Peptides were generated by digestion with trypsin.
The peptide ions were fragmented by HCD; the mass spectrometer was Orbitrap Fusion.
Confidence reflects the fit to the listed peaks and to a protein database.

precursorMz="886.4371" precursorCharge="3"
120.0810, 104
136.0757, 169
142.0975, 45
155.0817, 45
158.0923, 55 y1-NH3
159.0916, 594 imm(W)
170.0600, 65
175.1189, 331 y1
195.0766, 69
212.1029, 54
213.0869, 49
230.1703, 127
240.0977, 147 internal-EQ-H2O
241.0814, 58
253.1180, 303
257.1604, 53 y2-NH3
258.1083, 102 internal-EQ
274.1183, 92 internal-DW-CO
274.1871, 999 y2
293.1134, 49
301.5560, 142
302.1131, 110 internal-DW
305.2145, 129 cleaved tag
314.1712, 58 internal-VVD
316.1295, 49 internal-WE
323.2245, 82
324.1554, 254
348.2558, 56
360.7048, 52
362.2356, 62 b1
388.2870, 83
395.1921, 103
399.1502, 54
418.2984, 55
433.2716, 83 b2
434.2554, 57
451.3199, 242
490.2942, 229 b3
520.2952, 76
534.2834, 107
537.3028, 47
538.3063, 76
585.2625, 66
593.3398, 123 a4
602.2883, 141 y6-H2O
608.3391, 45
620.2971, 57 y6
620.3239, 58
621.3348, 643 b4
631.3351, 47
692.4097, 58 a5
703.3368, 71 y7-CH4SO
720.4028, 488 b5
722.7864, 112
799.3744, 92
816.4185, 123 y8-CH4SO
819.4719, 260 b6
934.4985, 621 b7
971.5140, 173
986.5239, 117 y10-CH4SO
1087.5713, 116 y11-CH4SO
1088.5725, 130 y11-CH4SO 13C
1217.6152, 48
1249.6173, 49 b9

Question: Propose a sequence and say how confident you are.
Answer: [TMTpro]-GAGMVVDWEQETGLLM[Oxidation]SSGDVR [99%]

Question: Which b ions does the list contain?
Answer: b1, b2, b3, b4, b5, b6, b7 and b9.

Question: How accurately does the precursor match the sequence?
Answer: Taking 886.4339 as the calculated m/z, the error equals +3.7 ppm.